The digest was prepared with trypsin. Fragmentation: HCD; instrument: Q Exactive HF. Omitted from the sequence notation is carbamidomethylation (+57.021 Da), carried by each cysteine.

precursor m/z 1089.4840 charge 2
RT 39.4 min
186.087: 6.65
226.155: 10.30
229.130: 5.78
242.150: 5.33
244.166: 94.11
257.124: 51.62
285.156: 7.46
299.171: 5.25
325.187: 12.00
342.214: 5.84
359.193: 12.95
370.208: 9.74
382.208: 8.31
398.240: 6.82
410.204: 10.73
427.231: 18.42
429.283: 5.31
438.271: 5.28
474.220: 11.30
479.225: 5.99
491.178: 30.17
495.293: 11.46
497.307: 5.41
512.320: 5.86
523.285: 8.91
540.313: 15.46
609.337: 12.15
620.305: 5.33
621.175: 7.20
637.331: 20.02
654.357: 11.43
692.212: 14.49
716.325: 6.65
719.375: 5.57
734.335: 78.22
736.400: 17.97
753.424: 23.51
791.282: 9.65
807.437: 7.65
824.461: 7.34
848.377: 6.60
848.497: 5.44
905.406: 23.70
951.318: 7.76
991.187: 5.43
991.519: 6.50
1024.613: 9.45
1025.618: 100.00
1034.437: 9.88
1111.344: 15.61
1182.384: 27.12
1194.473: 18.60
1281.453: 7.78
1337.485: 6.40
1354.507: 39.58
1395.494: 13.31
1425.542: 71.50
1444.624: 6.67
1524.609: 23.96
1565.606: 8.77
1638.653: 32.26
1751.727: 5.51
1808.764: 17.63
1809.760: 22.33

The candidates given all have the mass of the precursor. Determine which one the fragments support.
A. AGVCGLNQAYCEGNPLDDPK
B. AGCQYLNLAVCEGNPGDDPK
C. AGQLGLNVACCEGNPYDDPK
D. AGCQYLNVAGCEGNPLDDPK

C, sequence AGQLGLNVACCEGNPYDDPK. Tally of matched b and y ions: 3 for A, 3 for B, 22 for C and 3 for D.

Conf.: near certain
Fragment annotation: GQ internal (186.087); y2-H2O (226.155); a3 (229.130); QL internal (242.150); y2 (244.166); b3 (257.124); GLN internal (285.156); GQL internal (299.171); a4 (342.214); y3 (359.193); b4 (370.208); LGLN internal (398.240); b5-NH3 (410.204); b5 (427.231); y4 (474.220); VACC internal (491.178); a6 (512.320); b6-NH3 (523.285); b6 (540.313); b7-NH3 (637.331); b7 (654.357); y6-H2O (716.325); y6 (734.335); b8-NH3 (736.400); b8 (753.424); b9-NH3 (807.437); b9 (824.461); y7 (848.377); y8 (905.406); y9 (1034.437); y10 (1194.473); y11-NH3 (1337.485); y11 (1354.507); y12 (1425.542); b14 (1444.624); y13 (1524.609); y14 (1638.653); y15 (1751.727); y16 (1808.764); y16 M+1 (1809.760)